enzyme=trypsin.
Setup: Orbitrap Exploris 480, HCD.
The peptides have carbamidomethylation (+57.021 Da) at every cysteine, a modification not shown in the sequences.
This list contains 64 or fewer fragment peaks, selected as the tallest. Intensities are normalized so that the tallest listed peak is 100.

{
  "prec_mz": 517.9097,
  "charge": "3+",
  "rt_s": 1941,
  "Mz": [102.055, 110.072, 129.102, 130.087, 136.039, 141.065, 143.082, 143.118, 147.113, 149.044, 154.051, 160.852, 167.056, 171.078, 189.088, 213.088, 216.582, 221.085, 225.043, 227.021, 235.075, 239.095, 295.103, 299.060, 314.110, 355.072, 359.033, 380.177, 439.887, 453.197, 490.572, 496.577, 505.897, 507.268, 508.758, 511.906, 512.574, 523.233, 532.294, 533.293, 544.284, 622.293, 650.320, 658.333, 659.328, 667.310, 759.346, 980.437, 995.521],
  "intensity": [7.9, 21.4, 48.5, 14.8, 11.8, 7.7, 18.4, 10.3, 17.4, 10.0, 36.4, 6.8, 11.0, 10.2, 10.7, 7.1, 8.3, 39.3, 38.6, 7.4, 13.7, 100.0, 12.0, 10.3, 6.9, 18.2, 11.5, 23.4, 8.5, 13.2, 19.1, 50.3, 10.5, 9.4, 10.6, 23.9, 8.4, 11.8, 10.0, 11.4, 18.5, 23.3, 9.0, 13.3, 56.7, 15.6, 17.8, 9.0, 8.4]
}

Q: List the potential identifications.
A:
- SM[Oxidation]TEKTVHDVCTK, probability 99%

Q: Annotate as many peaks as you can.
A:
102.055: E immonium
110.072: H immonium
129.102: y1-H2O
130.087: y1-NH3
147.113: y1
171.078: b2-CH4SO
235.075: b2
380.177: y6^2+
439.887: y11^3+
496.577: precursor-CH4SO^3+
511.906: precursor-H2O^3+
523.233: b9^2+
544.284: y9^2+
622.293: y5
650.320: y11-H2O^2+
659.328: y11^2+
759.346: y6